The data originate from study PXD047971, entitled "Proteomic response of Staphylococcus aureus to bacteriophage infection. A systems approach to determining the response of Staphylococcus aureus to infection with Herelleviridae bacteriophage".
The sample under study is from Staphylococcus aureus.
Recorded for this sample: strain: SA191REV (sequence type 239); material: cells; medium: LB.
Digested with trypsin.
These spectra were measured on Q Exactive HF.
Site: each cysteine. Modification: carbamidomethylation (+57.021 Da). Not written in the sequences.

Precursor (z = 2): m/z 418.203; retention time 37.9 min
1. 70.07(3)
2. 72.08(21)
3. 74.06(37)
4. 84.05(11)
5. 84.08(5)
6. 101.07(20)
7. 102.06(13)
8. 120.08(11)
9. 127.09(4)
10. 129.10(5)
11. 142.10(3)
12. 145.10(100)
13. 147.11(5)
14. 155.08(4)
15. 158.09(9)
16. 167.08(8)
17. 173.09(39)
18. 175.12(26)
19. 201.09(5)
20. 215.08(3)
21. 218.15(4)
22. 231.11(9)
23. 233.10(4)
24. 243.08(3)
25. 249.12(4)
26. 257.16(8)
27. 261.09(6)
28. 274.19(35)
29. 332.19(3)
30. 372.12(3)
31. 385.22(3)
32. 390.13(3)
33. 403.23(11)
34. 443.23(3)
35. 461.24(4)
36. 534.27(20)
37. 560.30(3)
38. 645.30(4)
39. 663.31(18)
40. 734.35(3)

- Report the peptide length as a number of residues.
  Length: 7 residues.

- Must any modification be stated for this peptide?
  No, none to report.

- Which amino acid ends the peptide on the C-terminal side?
  Arginine (R).

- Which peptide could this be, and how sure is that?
  - TAEMEVR: 0.99

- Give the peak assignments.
  72.08 Imm-V; 74.06 a1; 84.05 Imm-E-H2O; 102.06 Imm-E; 145.10 a2; 155.08 b2-H2O; 158.09 y1-NH3; 173.09 b2; 175.12 y1; 201.09 internal AE; 233.10 internal EM-CO; 243.08 internal EM-H2O; 257.16 y2-NH3; 261.09 internal EM; 274.19 y2; 372.12 internal EME-H2O; 385.22 y3-H2O; 390.13 internal EME; 403.23 y3; 534.27 y4; 645.30 y5-H2O; 663.31 y5; 734.35 y6

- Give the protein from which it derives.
  Ribosome-binding ATPase YchF (ychF, A0A380EEK2), residues 157 to 163 (other genes whose proteins hold it: 2).

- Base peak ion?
  m/z 145.10 is a2: the first 2 residues (TA), charge 1+, minus CO.

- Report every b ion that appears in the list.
  b2.